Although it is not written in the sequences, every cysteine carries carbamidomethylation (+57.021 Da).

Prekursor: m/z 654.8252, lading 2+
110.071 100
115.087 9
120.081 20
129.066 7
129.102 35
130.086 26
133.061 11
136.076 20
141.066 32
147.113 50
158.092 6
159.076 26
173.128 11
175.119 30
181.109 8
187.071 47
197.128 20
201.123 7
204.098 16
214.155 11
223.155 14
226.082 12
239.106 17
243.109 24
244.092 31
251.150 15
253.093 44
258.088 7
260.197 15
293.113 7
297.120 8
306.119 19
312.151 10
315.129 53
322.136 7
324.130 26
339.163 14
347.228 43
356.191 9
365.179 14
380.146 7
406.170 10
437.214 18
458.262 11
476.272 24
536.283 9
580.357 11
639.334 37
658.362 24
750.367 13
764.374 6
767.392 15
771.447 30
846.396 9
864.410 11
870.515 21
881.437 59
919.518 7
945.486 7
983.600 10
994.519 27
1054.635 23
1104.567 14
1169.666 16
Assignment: ADQLNQYESLK
P(correct): 0.99
PTMs: none
Molecular formula: C56H89N15O21
Theoretical neutral mass: 1307.6357 Da
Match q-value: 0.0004
Measured neutral mass: 1307.636 Da
Assignments: 147.113 -> y1 +K | 260.197 -> y2 +L | 347.228 -> y3 +S | 476.272 -> y4 +E | 639.334 -> y5 +Y | 767.392 -> y6 +Q | 881.437 -> y7 +N | 994.519 -> y8 +L | 187.071 -> b2 +AD | 315.129 -> b3 +Q | 129.102 -> y1-H2O | 130.086 -> y1-NH3 | 458.262 -> y4-H2O | 750.367 -> y6-NH3 | 864.410 -> y7-NH3 | 1104.567 -> y9-H2O | 297.120 -> b3-H2O | 159.076 -> a2 | 356.191 -> int. QLN | 380.146 -> int. YES | 406.170 -> int. NQY | 136.076 -> imm Y

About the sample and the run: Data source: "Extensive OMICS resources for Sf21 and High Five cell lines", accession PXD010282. Organisms in this study: Spodoptera frugiperda and Trichoplusia ni. Sample conditions: strain: Sf21; material: cells; extract: tryptic peptides, high pH reversed-phase prefractionated; method: MaxQuant Andromeda peak list, HCD FTMS. Cleavage enzyme: trypsin. Note that fragments of known charge are reported as if singly charged.